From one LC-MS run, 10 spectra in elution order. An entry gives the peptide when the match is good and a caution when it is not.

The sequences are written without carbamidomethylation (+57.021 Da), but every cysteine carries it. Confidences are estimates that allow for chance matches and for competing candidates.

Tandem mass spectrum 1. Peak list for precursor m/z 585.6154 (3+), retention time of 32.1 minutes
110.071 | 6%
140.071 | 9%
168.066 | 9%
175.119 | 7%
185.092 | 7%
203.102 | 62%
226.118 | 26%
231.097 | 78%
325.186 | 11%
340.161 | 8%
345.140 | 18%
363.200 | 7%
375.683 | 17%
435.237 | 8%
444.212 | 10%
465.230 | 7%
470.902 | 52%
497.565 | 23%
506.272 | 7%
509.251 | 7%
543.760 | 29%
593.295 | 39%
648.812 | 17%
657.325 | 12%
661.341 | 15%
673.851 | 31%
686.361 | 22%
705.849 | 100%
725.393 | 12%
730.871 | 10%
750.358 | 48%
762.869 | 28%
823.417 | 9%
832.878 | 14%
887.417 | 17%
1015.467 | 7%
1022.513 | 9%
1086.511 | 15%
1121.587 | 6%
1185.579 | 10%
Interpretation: TENPQVAQHPM(ox)APYR [confident]
Explained intensity: 89%
Assigned peaks: y12^2+ 705.849, b2 231.097, a2 203.102, y12^3+ 470.902, y6 750.358, y10^2+ 593.295, y12-CH4SO^2+ 673.851, y9^2+ 543.760, y13^2+ 762.869, int PQ 226.118, y6-CH4SO 686.361, b3 345.140, y7 887.417, y6^2+ 375.683, y11-NH3^2+ 648.812, y9 1086.511, int PQVAQH 661.341, y11^2+ 657.325, int PQV 325.186, y13-CH4SO^2+ 730.871, y10 1185.579, y7^2+ 444.212, y7-CH4SO 823.417, y9-CH4SO 1022.513, y3 435.237, int NPQ 340.161, y8 1015.467, y1 175.119, y4 506.272, immonium H 110.071, y10-CH4SO 1121.587

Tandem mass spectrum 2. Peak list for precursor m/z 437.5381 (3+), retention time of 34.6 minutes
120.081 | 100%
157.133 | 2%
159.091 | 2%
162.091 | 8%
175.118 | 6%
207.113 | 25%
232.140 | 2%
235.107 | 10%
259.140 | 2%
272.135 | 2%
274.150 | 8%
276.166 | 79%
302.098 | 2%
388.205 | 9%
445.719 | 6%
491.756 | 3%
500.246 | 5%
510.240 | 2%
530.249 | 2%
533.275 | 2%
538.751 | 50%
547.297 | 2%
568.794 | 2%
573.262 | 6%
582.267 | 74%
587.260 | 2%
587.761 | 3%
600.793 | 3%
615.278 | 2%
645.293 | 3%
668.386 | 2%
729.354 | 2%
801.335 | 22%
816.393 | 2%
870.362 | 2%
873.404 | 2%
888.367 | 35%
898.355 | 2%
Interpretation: FSGEDLDRDTR [confident]
Explained intensity: 80%
Assigned peaks: immonium F 120.081, y2 276.166, y10^2+ 582.267, y9^2+ 538.751, a2 207.113, b2 235.107, y6^2+ 388.205, y4^2+ 274.150, y7^2+ 445.719, y10-H2O^2+ 573.262, y1 175.118, int DLDR 500.246, y5-NH3 645.293, int GED 302.098, y7-NH3 873.404, y2-NH3 259.140, int DR 272.135, y4 547.297, y8^2+ 510.240

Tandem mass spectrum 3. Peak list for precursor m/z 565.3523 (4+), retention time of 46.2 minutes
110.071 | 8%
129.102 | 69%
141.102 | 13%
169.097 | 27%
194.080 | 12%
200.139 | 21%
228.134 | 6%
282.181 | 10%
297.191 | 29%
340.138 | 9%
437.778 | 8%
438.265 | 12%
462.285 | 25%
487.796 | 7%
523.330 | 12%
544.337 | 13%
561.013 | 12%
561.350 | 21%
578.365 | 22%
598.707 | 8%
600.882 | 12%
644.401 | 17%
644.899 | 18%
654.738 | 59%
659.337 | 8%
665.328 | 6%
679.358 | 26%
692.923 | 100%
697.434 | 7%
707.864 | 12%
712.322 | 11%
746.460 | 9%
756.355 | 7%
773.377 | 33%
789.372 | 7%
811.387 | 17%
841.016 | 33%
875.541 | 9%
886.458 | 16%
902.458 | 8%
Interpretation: PAKPALPAKPSLLVPVGPRPPR [confident]
Explained intensity: 65%
Assigned peaks: y13^2+ 692.923, y19^3+ 654.738, y16^2+ 841.016, b3 297.191, b2 169.097, y13^3+ 462.285, b6 578.365, int AK 200.139, y16^3+ isotope 561.350, y12^2+ isotope 644.899, y12^2+ 644.401, y10^2+ 544.337, a2 141.102, y20^4+ 523.330, y11^2+ 600.882, y16^3+ 561.013, y8^2+ 438.265, int PAL 282.181, b8 746.460, b9^2+ 437.778, y17^3+ 598.707, y20^3+ 697.434, y9^2+ 487.796

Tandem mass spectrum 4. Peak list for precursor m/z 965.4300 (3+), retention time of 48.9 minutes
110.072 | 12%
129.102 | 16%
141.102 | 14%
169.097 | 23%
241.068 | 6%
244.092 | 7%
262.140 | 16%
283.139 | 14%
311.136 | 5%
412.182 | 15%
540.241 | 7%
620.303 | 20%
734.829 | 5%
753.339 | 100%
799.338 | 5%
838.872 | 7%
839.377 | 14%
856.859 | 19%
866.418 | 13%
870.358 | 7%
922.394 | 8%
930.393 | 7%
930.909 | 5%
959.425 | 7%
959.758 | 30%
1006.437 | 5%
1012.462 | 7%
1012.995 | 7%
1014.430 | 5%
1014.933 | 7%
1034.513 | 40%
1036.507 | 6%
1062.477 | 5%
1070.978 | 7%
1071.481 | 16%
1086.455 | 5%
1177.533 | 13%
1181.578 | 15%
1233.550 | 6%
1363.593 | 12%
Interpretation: PANEQSQDFSIHNEDFPALPGSSYKD selected as M+1 [probable]
Explained intensity: 86%
Assigned peaks: y7 753.339, y10 1034.513, precursor-NH3^3+ isotope 959.758, b2 169.097, int PGSSYK 620.303, b15^2+ 856.859, y2 262.140, b19^2+ isotope 1071.481, y11 1181.578, b4 412.182, b3 283.139, a2 141.102, y15^2+ isotope 839.377, y8 866.418, y21^2+ 1177.533, immonium H 110.072, b8 870.358, b18^2+ isotope 1014.933, precursor-NH3^3+ 959.425, y15^2+ 838.872, b19^2+ 1070.978, b16^2+ 930.393, b5 540.241, y18^2+ 1012.462, int NE 244.092, b10-H2O 1086.455, b14^2+ 799.338, b19-NH3^2+ 1062.477, b18^2+ 1014.430, b13^2+ 734.829

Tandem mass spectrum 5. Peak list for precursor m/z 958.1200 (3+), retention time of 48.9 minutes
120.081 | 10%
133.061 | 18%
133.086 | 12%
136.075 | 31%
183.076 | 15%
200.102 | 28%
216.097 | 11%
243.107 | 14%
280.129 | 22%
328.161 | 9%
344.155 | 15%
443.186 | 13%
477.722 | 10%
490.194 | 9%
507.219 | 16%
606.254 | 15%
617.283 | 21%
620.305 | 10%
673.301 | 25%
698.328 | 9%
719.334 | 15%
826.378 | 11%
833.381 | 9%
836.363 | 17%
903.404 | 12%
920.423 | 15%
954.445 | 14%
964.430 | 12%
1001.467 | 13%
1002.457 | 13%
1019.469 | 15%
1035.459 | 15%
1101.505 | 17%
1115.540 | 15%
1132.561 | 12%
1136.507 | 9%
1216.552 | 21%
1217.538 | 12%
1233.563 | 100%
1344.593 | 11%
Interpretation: AQQDYLNSVIYTNQPTAQYHQQFN selected as M+1 [probable]
Explained intensity: 84%
Assigned peaks: y10 1233.563, immonium Y 136.075, b2 200.102, y5 673.301, y2 280.129, y10-NH3 1216.552, y10^2+ 617.283, y1 133.061, y6 836.363, int YTNQ 507.219, y8 1035.459, b5 606.254, b6 719.334, b9 1019.469, int TNQ 344.155, b8 920.423, b2-NH3 183.076, b10-NH3 1115.540, int NQ 243.107, b4 443.186, b9-H2O 1001.467, b9-NH3 1002.457, b10 1132.561, y7 964.430, y11-NH3 1344.593, int TN 216.097, immonium F 120.081, y9 1136.507, int PTAQYH 698.328, b3 328.161, b7 833.381

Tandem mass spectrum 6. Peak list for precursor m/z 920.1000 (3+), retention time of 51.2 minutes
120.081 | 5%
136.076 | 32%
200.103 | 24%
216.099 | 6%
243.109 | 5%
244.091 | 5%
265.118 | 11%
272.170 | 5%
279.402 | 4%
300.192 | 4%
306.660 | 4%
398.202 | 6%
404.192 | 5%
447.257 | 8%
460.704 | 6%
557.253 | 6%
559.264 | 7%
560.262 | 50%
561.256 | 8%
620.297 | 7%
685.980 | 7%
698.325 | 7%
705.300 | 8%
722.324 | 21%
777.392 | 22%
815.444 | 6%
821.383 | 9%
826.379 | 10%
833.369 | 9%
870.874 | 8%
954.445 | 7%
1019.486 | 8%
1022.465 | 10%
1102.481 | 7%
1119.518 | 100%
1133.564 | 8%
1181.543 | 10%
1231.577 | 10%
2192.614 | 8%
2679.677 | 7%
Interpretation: AQQDYLNSVIYTN(deam)QPTAQYHQQF [unlikely] or AQQDYLNSVIYTNQPTAQYHQQF selected as M+1 [unlikely] or AQQDYLNSVIYTNQ(deam)PTAQYHQQF [unlikely]
Assigned peaks (top candidate): y9 1119.518, y9^2+ 560.262, immonium Y 136.076, b2 200.103, y5 722.324, int YT 265.118, y8 1022.465, b7 833.369, b9 1019.486, y5-NH3 705.300, y4 559.264, y9-NH3 1102.481, int PTAQYH 698.325, y16-H2O^2+ 954.445, int QD-CO 216.099, int QPTA 398.202, immonium F 120.081, y3-H2O 404.192, int QD 244.091, int SVI 300.192

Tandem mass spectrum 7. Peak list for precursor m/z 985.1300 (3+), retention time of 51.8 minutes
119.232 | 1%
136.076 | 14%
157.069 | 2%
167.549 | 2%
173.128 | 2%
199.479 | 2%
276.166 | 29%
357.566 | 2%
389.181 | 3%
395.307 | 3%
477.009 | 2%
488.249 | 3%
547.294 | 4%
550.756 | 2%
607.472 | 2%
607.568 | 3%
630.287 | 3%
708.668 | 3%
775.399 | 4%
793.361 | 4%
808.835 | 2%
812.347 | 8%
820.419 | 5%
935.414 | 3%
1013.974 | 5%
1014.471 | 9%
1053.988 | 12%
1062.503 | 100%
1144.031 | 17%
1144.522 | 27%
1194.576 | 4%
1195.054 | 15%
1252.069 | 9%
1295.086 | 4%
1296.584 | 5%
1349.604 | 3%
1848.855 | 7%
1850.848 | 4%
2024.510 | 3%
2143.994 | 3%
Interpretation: LSYSNTYPGPASLQYFSGEDLDRDTR selected as M+1 [probable] or LSYSN(deam)TYPGPASLQYFSGEDLDRDTR [unlikely]
A deamidated peptide is hard to tell from a heavier isotope of the unmodified one.
Explained intensity: 70%
Assigned peaks (top candidate): y19^2+ 1062.503, y2 276.166, y20^2+ isotope 1144.522, y20^2+ 1144.031, immonium Y 136.076, y19-NH3^2+ 1053.988, y18^2+ isotope 1014.471, b7-NH3 812.347, y18^2+ 1013.974, y4 547.294, y23^2+ 1295.086, y6 775.399, a2 173.128

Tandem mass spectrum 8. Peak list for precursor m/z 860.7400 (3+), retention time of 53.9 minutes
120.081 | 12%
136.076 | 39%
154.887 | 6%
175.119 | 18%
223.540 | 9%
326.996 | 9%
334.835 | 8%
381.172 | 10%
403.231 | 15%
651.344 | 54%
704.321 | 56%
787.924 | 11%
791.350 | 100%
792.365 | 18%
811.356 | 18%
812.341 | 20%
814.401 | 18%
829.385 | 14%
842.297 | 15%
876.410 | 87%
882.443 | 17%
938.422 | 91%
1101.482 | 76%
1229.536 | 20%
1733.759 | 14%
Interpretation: LSYSNTYPGPASLQYFSGEDLDR [probable]
Explained intensity: 75%
Assigned peaks: y7 791.350, y8 938.422, y16^2+ 876.410, y9 1101.482, y6 704.321, immonium Y 136.076, y10 1229.536, b7-NH3 812.341, y1 175.119, b7-H2O 811.356, y3 403.231, b7 829.385, immonium F 120.081

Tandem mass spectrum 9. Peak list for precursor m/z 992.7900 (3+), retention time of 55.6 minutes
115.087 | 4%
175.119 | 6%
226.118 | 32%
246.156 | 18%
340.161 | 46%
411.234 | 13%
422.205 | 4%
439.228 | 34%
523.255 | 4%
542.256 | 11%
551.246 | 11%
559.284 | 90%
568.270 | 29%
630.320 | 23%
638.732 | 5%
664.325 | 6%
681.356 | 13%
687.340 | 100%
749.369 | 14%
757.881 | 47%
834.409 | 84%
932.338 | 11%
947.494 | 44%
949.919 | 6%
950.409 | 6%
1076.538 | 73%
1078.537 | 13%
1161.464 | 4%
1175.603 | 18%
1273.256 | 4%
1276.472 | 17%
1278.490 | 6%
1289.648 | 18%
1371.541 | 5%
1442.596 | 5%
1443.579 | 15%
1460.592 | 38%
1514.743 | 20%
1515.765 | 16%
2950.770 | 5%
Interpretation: CGVGQMDWTQDLAPQNVELFGAPSEAR [probable]
Explained intensity: 77%
Assigned peaks: y7 687.340, y5 559.284, y8 834.409, y10 1076.538, y14^2+ 757.881, int PQN 340.161, y9 947.494, int PQNV 439.228, int PQ 226.118, int PQNVE 568.270, y6 630.320, y12 1289.648, y11 1175.603, y2 246.156, y14-NH3^2+ 749.369, int PQNVEL 681.356, y5-NH3 542.256, b11 1278.490, y1 175.119

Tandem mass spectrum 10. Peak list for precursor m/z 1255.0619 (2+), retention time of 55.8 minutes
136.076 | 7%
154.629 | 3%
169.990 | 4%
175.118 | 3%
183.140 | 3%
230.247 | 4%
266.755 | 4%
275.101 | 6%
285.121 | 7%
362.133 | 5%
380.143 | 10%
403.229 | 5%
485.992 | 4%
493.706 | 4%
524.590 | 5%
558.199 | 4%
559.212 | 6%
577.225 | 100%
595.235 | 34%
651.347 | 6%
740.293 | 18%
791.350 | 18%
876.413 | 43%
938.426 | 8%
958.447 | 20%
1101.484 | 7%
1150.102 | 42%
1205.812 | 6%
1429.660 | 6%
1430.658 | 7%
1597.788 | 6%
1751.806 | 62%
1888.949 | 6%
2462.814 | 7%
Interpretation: (ac)-SYSNTYPGPASLQYFSGEDLDR [probable]
Explained intensity: 70%
Assigned peaks: b5-H2O 577.225, y16 1751.806, y16^2+ 876.413, b5 595.235, b6-H2O 740.293, y7 791.350, b3 380.143, y8 938.426, immonium Y 136.076, y9 1101.484, y12 isotope 1430.658, b2-H2O 275.101, y12 1429.660, y3 403.229, b3-H2O 362.133, y1 175.118

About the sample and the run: Sample source (organism): Homo sapiens. The technique used to fragment the peptides was HCD.